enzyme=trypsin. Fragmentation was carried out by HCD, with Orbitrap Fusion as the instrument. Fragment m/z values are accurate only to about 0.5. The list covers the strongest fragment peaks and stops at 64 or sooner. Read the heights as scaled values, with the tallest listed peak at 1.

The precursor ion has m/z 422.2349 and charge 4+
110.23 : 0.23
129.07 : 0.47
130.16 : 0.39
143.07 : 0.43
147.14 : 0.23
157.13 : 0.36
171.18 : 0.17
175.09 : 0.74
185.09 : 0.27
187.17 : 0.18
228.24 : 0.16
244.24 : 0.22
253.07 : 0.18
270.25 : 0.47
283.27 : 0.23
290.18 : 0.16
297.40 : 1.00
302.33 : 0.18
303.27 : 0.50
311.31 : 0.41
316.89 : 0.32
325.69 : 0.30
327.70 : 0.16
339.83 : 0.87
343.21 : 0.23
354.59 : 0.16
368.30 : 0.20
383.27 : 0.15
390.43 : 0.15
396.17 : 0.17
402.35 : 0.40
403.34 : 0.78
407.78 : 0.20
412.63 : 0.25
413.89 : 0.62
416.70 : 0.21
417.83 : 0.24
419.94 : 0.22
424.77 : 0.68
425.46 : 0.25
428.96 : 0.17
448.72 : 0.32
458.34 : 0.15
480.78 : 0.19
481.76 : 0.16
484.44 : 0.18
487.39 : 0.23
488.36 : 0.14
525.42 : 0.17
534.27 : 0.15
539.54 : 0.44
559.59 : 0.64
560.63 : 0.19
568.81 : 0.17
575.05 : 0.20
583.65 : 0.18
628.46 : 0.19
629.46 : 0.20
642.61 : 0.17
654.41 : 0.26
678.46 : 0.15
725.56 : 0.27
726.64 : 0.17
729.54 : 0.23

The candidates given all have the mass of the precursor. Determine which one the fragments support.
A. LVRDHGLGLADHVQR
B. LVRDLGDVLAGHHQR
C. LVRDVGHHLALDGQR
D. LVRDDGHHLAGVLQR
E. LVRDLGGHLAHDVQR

The answer is A, LVRDHGLGLADHVQR. Tally of matched b and y ions: 23 for A, 9 for B, 8 for C, 7 for D and 18 for E.

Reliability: 99%
Labelled peaks:
175.09: y1
303.27: y2
402.35: y3
539.54: y4
270.25: y4 2+
654.41: y5
725.56: y6
419.94: y7 2+
448.72: y8 2+
484.44: b4
311.31: b5 2+
678.46: b6
339.83: b6 2+
424.77: b8 2+
157.13: y1-H2O
110.23: imm H